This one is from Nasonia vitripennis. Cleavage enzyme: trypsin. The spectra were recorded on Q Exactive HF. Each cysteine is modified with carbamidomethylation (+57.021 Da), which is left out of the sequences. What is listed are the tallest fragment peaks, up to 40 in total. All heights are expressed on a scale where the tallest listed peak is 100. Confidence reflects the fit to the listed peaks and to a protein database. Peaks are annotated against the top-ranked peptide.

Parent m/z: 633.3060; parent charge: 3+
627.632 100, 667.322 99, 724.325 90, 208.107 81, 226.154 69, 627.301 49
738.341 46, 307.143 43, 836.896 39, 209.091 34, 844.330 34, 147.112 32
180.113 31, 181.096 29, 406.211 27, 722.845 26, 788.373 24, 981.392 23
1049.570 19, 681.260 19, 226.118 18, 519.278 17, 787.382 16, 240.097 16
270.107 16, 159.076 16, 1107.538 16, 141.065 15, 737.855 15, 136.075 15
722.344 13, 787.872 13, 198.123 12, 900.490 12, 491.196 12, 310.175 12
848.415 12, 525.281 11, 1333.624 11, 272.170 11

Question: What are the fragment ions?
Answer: y(1) +K = 147.112; y(2) +C = 307.143; y(3) +V = 406.211; y(5) +CD = 681.260; y(6) +Y = 844.330; y(7) +H = 981.392; y(7)²⁺ = 491.196; y(11)²⁺ = 724.325; y(12)²⁺ +K = 788.373; y(13)²⁺ +P = 836.896; b(2) +QP = 226.118; b(2)-H2O = 208.107; b(2)-NH3 = 209.091; b(8)-NH3 = 900.490; b(9)-NH3²⁺ = 519.278; b(12)-NH3²⁺ = 738.341; b(13)-H2O²⁺ = 787.382; b(13)-NH3²⁺ = 787.872; a(2) = 198.123; parent-H2O³⁺ = 627.301; parent-NH3³⁺ = 627.632; int PK = 226.154; imm Y = 136.075

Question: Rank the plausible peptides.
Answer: QPPKPQQLHYCDVCK (prob. 99%)